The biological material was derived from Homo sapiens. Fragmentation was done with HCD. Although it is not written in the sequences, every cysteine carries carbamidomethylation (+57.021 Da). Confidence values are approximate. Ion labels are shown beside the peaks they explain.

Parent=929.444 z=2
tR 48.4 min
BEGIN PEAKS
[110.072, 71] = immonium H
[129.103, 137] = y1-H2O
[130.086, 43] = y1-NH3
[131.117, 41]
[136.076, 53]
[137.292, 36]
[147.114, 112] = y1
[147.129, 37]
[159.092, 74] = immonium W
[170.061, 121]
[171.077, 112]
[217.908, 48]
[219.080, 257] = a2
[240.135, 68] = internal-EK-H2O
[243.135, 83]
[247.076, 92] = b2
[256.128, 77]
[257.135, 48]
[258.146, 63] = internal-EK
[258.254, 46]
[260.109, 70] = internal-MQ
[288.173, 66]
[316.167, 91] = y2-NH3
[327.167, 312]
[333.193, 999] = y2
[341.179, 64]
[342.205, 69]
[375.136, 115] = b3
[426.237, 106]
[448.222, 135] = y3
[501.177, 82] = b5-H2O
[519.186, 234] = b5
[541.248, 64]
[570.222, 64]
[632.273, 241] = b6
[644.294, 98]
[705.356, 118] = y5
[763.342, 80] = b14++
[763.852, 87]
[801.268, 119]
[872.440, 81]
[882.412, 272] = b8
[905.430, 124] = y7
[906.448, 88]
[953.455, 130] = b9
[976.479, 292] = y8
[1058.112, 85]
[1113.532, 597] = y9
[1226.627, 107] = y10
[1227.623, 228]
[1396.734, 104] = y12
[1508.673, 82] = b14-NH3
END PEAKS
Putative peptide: DMQSGIIHAAEEKDWK [near certain]
Theoretical neutral mass: 1856.8727 Da
Share of listed intensity explained: 68%
Bond coverage: 12 of 15
Protein: 26S proteasome non-ATPase regulatory subunit 11 (PSMD11, O00231)
Protein positions: 211-226
Taxon: Homo sapiens
Neutral mass: 1856.873 Da